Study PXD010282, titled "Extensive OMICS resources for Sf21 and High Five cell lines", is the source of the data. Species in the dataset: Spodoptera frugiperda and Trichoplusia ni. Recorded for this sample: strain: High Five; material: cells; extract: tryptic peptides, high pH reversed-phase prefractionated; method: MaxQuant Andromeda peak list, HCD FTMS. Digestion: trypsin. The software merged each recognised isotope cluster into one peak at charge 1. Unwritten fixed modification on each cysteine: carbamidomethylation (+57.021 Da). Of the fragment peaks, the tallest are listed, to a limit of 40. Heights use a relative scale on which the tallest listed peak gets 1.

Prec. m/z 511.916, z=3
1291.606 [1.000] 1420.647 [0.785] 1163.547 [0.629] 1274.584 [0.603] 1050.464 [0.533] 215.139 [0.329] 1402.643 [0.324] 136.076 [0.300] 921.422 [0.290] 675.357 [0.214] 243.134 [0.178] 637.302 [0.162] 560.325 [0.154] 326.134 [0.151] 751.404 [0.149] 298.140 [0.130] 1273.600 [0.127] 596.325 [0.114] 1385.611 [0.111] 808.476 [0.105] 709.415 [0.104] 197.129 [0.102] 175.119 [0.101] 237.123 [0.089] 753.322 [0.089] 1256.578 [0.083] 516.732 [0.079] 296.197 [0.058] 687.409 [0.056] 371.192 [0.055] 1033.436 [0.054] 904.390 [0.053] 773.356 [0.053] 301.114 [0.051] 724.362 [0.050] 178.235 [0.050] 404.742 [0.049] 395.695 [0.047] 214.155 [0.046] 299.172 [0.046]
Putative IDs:
1. LEQIEMDDTQRR (0.99)
Mods: none
Chemical formula: C61H104N20O24S
Theoretical neutral mass: 1532.7253 Da
Share of listed intensity explained: 75%
Bonds covered: 9 of 11
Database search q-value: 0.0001
Measured neutral mass: 1532.726 Da
Order taken from the database: T9-R11
Peak identities: 175.119 (y(1)); 215.139 (a(2)); 243.134 (b(2)); 371.192 (b(3)); 395.695 (y(6)²⁺); 516.732 (y(8)-H2O²⁺); 560.325 (y(4)); 637.302 (y(10)-H2O²⁺); 675.357 (y(5)); 773.356 (y(6)-NH3); 904.390 (y(7)-NH3); 921.422 (y(7)); 1033.436 (y(8)-NH3); 1050.464 (y(8)); 1163.547 (y(9)); 1273.600 (y(10)-H2O); 1274.584 (y(10)-NH3); 1291.606 (y(10)); 1402.643 (y(11)-H2O); 1420.647 (y(11))